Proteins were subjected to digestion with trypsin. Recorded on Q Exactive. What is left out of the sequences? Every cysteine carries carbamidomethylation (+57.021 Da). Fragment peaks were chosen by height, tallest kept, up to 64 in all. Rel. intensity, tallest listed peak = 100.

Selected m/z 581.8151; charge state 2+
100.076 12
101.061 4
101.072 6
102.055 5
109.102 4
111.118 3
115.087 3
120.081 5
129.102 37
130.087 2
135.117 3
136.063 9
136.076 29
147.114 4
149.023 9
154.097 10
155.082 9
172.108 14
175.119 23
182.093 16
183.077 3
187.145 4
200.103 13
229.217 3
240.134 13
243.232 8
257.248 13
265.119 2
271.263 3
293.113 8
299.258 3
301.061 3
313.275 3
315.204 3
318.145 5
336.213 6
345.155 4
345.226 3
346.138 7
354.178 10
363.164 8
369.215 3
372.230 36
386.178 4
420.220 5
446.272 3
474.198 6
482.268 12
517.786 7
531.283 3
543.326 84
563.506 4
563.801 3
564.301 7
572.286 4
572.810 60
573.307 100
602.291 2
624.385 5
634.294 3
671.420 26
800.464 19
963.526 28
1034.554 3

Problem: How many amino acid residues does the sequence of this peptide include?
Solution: Peptide length = 10 residues.

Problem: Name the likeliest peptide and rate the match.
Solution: QAYEKPTAVR
Est. probability: 99%

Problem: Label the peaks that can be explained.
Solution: y1 (175.119), y3 (345.226), y4 (446.272), y5 (543.326), y6 (671.420), y6++ (336.213), y7 (800.464), y8 (963.526), y8++ (482.268), y9 (1034.554), y9++ (517.786), b2 (200.103), b3 (363.164), b2-H2O (182.093), b2-NH3 (183.077), b3-H2O (345.155), b3-NH3 (346.138), b4-H2O (474.198), b5-H2O (602.291), a1 (101.072), a2 (172.108), prec-H2O++ (572.810), prec-NH3++ (573.307), int YE-CO (265.119), int YE (293.113), int PTAV (369.215), immonium E (102.055), immonium Y (136.076)

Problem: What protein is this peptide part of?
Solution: Small ribosomal subunit protein bS21A (rpsU1, Q2STR0, Burkholderia thailandensis), residues 36 to 45.

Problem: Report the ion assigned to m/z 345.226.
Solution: Peak m/z 345.226 -> y3: the last 3 residues (AVR), charge 1+.

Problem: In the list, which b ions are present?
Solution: b2 and b3.

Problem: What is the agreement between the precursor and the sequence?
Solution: Theoretical m/z = 581.8144, thus error = +1.2 ppm.